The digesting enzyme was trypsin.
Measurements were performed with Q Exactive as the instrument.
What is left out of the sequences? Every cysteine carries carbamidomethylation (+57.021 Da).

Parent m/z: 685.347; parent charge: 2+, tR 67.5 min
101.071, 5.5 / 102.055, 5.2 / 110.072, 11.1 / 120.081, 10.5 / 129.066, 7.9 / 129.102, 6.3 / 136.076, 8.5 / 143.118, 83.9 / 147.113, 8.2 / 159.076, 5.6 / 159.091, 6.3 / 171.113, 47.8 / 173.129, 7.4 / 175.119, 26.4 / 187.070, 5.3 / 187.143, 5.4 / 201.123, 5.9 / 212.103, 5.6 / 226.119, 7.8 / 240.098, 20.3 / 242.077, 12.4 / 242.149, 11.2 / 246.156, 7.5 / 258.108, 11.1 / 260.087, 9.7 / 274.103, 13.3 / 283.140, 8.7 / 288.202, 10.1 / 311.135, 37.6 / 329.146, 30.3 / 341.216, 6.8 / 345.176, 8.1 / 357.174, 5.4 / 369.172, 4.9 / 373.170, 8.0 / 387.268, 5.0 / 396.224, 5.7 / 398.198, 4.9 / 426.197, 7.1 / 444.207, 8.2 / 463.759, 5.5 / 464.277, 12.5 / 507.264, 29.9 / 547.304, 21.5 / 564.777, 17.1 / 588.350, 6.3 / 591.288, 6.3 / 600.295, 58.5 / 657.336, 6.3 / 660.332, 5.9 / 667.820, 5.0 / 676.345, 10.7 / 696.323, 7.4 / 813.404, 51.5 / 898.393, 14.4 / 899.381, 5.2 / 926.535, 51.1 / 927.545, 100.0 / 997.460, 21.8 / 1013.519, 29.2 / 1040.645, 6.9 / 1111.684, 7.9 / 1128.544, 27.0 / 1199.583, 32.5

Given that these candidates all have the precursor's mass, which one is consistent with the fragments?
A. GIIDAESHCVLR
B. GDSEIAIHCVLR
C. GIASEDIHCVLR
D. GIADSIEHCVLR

Candidate D. Matched ions (b and y): 7 for A, 5 for B, 10 for C and 15 for D.

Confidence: 0.98
Fragment ions: 175.119 -> y1+ +R, 288.202 -> y2+ +L, 387.268 -> y3+ +V, 547.304 -> y4+ +C, 813.404 -> y6+ +EH, 1013.519 -> y8+ +SI, 507.264 -> y8++, 1128.544 -> y9+ +D, 564.777 -> y9++, 1199.583 -> y10+ +A, 600.295 -> y10++, 171.113 -> b2+ +GI, 242.149 -> b3+ +A, 357.174 -> b4+ +D, 444.207 -> b5+ +S, 398.198 -> y6-H2O++, 591.288 -> y10-H2O++, 426.197 -> b5-H2O+, 143.118 -> a2+, 676.345 -> prec-H2O++, 159.076 -> internal AD-CO, 173.129 -> internal SI-CO, 187.070 -> internal AD, 201.123 -> internal SI, 274.103 -> internal ADS, 102.055 -> Imm-E, 110.072 -> Imm-H